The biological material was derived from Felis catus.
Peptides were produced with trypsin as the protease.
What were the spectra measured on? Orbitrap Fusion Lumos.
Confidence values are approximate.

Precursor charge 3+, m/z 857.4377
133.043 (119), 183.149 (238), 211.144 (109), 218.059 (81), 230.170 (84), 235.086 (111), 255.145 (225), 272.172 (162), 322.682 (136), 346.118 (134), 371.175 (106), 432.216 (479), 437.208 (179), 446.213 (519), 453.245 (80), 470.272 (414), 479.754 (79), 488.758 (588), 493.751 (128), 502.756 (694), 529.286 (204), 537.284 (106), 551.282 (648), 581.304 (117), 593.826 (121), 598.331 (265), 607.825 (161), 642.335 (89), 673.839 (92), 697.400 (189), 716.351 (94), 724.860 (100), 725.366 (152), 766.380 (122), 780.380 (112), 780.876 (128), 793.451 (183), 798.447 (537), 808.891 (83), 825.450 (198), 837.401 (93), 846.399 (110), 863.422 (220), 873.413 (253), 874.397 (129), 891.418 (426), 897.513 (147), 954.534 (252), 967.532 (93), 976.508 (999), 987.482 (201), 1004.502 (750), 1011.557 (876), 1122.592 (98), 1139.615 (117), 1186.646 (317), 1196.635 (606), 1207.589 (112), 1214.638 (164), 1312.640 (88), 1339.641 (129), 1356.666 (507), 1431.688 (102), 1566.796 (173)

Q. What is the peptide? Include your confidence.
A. (+229.16)-REEC(+57.02)SIPIC(+57.02)GQGGVTVQPTPR
Estimated probability: 99%

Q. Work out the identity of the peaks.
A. C(cam) immonium at 133.043; int. IP-CO at 183.149; int. IP at 211.144; int. C(+57.02)G at 218.059; intact tag at 230.170; y2-NH3+ at 255.145; y2+ at 272.172; b3++ at 322.682; int. C(+57.02)GQ at 346.118; int. PIC(+57.02) at 371.175; b5-H2O++ at 437.208; b5++ at 446.213; y4-NH3+ at 453.245; y4+ at 470.272; b6-H2O++ at 493.751; b6++ at 502.756; b7++ at 551.282; y5-NH3+ at 581.304; y5+ at 598.331; b8++ at 607.825; y6+ at 697.400; b10++ at 716.351; b11++ at 780.380; b11++ M+1 at 780.876; y7+ at 798.447; b12++ at 808.891; b13++ at 837.401; a5+ at 863.422; b5-H2O+ at 873.413; b5-NH3+ at 874.397; b5+ at 891.418; y8+ at 897.513; y9+ at 954.534; a6+ at 976.508; b6-NH3+ at 987.482; b6+ at 1004.502; y10+ at 1011.557; y11-NH3+ at 1122.592; y11+ at 1139.615; a8+ at 1186.646; y12+ at 1196.635; b8+ at 1214.638; y13-NH3+ at 1339.641; y13+ at 1356.666; b10+ at 1431.688; y15+ at 1566.796

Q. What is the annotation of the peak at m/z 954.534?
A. m/z 954.534 is y9+: the last 9 residues (GVTVQPTPR), charge 1+.

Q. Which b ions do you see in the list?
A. b3, b5, b6, b7, b8, b10, b11, b12 and b13.

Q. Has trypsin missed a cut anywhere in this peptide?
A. Number missed: 1, directly after R1.